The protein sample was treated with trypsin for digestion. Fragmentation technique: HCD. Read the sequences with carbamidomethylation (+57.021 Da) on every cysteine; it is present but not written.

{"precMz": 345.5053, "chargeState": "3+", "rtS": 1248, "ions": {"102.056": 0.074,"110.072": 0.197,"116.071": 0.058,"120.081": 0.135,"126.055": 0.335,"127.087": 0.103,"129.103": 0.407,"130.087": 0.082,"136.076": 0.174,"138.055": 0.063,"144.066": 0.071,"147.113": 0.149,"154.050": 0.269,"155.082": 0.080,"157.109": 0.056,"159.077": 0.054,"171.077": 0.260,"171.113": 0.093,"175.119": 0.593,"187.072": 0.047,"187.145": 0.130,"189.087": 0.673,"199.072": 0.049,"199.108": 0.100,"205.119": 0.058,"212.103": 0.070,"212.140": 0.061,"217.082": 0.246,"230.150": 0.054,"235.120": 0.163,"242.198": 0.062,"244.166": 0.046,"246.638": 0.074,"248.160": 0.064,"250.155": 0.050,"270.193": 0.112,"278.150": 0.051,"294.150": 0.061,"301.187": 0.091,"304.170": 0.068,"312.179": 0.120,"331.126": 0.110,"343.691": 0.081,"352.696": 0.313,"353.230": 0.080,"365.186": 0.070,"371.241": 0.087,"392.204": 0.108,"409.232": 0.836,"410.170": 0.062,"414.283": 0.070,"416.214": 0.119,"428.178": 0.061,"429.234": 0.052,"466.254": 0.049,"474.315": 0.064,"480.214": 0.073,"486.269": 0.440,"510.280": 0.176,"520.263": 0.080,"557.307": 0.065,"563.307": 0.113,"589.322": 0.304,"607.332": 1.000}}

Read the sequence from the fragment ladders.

Precursor neutral mass is 1033.494 Da (m/z 345.5053, charge state 3+).

Reading the y ions from the C-terminus, with water plus a proton (19.018) as the start:
y1 175.119: +156.101 = R
y2 312.179: +137.060 = H
y3 409.232: +97.053 = P
y4 510.280: +101.048 = T
y5 607.332: +97.052 = P
Last y ion to whole peptide (MH+): 427.17 = an unresolved gap

We read the b series from the N-terminus, starting from a proton (1.007):
b2 217.082: +216.075 = a gap that may be D + T, or E + S (this step gives no order)
b ion 331.126: +114.044 = tentatively N, or G + G
b ion 428.178: +97.052 = P

Result: (216.075 Da)(114.044 Da)PPTPHR, incomplete where a mass is shown.

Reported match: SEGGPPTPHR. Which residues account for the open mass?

Gap 216.075 -> SE (216.075)
Gap 114.044 -> GG (114.043)
Its calculated mass is 1033.494 Da, and the precursor gives 1033.494.

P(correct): 0.99
Peaks accounted for: 102.056 Imm-E, 110.072 Imm-H, 127.087 int(GP-CO), 155.082 int(GP), 157.109 y1-H2O, 159.077 int(EG-CO), 171.113 int(PT-CO), 175.119 y1, 187.072 int(EG), 189.087 a2, 199.072 b2-H2O, 199.108 int(PT), 205.119 y3^2+, 212.103 int(GGP), 217.082 b2, 235.120 int(PH), 246.638 y4-H2O^2+, 304.170 y5^2+, 312.179 y2, 331.126 b4, 343.691 y6-H2O^2+, 352.696 y6^2+, 392.204 y3-NH3, 409.232 y3, 410.170 b5-H2O, 428.178 b5, 510.280 y4, 589.322 y5-H2O, 607.332 y5
Likely interfering peptide: RLTDADAM[Oxidation]K, 3+, precursor 346.17. Ions: 147.113 y1, 270.193 b2, 294.150 y2, 365.186 y3, 371.241 b3, 480.214 y4, 486.269 b4, 557.307 b5